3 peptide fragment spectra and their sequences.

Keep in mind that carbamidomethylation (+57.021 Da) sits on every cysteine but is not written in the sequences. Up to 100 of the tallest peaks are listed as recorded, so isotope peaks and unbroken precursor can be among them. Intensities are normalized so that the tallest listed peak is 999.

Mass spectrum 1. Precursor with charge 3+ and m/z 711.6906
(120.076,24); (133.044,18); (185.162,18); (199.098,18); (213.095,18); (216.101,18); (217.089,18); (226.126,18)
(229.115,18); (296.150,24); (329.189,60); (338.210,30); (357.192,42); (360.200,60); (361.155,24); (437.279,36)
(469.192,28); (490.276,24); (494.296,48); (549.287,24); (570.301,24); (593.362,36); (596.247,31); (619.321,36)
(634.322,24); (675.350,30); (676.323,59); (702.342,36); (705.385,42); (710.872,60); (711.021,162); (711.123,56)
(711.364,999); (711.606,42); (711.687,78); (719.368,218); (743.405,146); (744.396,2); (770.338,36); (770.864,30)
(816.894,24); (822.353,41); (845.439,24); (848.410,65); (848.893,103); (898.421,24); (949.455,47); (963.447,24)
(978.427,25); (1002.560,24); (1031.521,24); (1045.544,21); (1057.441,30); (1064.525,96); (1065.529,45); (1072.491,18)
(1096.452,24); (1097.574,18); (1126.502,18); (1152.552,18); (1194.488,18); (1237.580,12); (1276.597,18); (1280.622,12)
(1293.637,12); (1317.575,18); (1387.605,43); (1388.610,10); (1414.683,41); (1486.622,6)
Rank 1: [-17.0265]-QLIVGVNKM[+15.9949]DSTEPPYSQK
Confidence: good, 90%
Alternatives: none
PTMs: cyclisation to pyroglutamate on the N-terminus and oxidation on M9
Calculated monoisotopic mass: 2132.0460 Da
Observed mass: 2132.050 Da
Matched peaks:
719.368 → y(6)
848.410 → y(7) +E
949.455 → y(8) +T
770.864 → y(13)++
848.893 → y(15)++ +GV
898.421 → y(16)++ +V
338.210 → b(3) +[-17.0265]-QLI
437.279 → b(4) +V
494.296 → b(5) +G
593.362 → b(6) +V
1097.574 → b(10)
549.287 → b(10)++
1414.683 → b(13) +STE
702.342 → y(6)-NH3
816.894 → y(15)-CH4SO++
634.322 → b(12)-H2O++
711.687 → p+++

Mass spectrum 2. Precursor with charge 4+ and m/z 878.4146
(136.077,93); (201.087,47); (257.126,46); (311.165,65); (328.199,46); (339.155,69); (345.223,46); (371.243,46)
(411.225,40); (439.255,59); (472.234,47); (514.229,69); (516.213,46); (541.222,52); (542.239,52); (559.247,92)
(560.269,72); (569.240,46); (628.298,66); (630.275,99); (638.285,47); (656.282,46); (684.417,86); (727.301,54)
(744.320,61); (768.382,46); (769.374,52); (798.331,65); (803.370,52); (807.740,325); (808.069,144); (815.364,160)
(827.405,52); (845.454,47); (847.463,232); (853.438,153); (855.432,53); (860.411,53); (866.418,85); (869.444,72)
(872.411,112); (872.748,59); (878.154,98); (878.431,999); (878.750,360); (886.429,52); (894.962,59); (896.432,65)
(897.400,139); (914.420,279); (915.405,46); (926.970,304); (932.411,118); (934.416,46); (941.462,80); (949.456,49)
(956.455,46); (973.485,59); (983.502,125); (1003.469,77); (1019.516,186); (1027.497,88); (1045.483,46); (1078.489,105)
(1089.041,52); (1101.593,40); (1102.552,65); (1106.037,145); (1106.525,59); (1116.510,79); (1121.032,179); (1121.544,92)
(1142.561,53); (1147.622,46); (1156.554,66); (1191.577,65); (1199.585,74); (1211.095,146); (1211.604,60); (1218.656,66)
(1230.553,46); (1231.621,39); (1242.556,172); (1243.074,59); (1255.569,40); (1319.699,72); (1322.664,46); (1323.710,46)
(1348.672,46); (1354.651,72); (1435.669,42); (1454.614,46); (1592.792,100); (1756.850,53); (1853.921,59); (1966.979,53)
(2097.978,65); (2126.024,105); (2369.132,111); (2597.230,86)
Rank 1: AEGSDVANAVLDGADCIM[+15.9949]LSGETAKGDYPLEAVR
Confidence: firm, 99%
Alternatives: none
PTMs: oxidation on M18
Calculated monoisotopic mass: 3509.6290 Da
Observed mass: 3509.629 Da
Matched peaks:
345.223 → y(3) +AVR
684.417 → y(6) +PLE
847.463 → y(7) +Y
1019.516 → y(9) +GD
1147.622 → y(10) +K
1218.656 → y(11) +A
1319.699 → y(12) +T
1592.792 → y(15) +SGE
853.438 → y(16)++ +L
926.970 → y(17)++ +M[+15.9949]
983.502 → y(18)++ +I
2126.024 → y(19) +C
1121.032 → y(20)++ +D
1156.554 → y(21)++ +A
2369.132 → y(22) +G
1242.556 → y(23)++ +D
2597.230 → y(24) +L
866.418 → y(24)+++
1348.672 → y(25)++ +V
201.087 → b(2) +AE
559.247 → b(6)
630.275 → b(7) +A
744.320 → b(8) +N
815.364 → b(9) +A
914.420 → b(10) +V
1027.497 → b(11) +L
328.199 → y(3)-NH3
894.962 → y(17)-CH4SO++
1089.041 → y(20)-CH4SO++
541.222 → b(6)-H2O
727.301 → b(8)-NH3
798.331 → b(9)-NH3
897.400 → b(10)-NH3
886.429 → a(10)
257.126 → int. ANA
411.225 → int. PLEA
136.077 → Imm-Y

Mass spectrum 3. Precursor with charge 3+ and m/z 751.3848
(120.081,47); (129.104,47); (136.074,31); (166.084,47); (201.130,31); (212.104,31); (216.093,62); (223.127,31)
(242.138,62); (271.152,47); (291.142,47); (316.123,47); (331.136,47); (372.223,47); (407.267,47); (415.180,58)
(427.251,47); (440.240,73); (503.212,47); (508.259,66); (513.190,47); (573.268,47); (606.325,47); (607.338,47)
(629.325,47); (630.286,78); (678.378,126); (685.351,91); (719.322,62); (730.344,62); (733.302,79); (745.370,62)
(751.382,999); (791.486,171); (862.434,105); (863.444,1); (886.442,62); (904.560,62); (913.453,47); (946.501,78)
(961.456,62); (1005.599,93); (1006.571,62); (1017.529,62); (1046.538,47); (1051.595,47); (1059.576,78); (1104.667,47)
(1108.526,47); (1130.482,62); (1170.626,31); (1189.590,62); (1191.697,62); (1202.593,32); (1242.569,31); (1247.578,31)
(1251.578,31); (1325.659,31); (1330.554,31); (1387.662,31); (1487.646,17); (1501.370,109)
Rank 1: SQDAEVGDGTTSVTLLAAEFLK
Confidence: good, 85%
Alternatives: anything else, speculative, 15%
PTMs: none
Calculated monoisotopic mass: 2251.1220 Da
Observed mass: 2251.133 Da
Matched peaks:
407.267 → y(3) +FLK
607.338 → y(5) +AE
678.378 → y(6) +A
904.560 → y(8) +LL
1005.599 → y(9) +T
1104.667 → y(10) +V
1191.697 → y(11) +S
129.104 → y(1)-H2O
513.190 → b(5)-H2O
1130.482 → b(12)-H2O
1330.554 → b(14)-H2O
745.370 → p-H2O+++
751.382 → p+++
415.180 → int. DAEV
120.081 → Imm-F

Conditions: Protein cleavage by trypsin. What were the spectra measured on? TripleTOF 5600.